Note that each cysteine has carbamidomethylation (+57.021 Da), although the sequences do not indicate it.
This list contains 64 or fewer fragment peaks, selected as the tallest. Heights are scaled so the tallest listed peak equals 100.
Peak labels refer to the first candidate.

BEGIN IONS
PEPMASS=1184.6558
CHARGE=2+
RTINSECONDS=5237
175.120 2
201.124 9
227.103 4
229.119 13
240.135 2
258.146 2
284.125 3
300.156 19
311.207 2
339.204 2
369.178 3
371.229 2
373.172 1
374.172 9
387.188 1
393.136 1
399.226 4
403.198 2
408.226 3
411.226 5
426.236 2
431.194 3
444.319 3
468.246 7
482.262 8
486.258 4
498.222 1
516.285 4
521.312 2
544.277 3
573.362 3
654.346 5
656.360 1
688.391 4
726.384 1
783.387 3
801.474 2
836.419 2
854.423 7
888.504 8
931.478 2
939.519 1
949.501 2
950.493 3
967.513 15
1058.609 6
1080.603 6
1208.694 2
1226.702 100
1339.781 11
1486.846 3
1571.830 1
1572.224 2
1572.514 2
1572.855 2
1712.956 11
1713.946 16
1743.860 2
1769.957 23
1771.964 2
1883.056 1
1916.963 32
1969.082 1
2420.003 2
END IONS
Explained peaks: 201.12 is a2, 227.10 is internal PE, 229.12 is b2, 240.14 is internal AVS-18, 258.15 is internal AVS, 284.13 is internal GPE, 300.16 is b3, 339.20 is internal IPAG, 371.23 is a4, 374.17 is internal PEF, 399.23 is b4, 426.24 is internal PAGLS, 431.19 is internal GPEF, 444.32 is y4, 468.25 is b5-18, 486.26 is b5, 573.36 is y5, 656.36 is b7, 688.39 is y6, 801.47 is y7, 888.50 is y8, 1058.61 is y10, 1208.69 is y12-18, 1226.70 is y12, 1339.78 is y13, 1486.85 is y14, 1712.96 is y16, 1713.95 is y16 M+1, 1769.96 is y17, 1883.06 is y18
Candidate sequences: {"DIAVSLGPEFIPAGLSIDEALIK": "99%"}
PTMs: none
Molecular formula: C109H178N24O34
Monoisotopic mass: 2367.2937 Da
Precursor error: +1.4 ppm
Bond coverage: 15 of 22
Protein match: Uncharacterized protein (FUT82_06750, A0A0B7GW28)
Protein positions: 517-539

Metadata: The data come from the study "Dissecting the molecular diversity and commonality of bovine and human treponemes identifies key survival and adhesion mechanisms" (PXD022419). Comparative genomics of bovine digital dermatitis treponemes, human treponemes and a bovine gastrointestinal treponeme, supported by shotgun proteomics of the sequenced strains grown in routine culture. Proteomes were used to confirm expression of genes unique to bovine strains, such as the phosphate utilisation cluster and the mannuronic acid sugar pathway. Conditions of this sample: organism: Treponema phagedenis; material: cell pellet. Digestion enzyme: trypsin. Analysis was carried out on Q Exactive.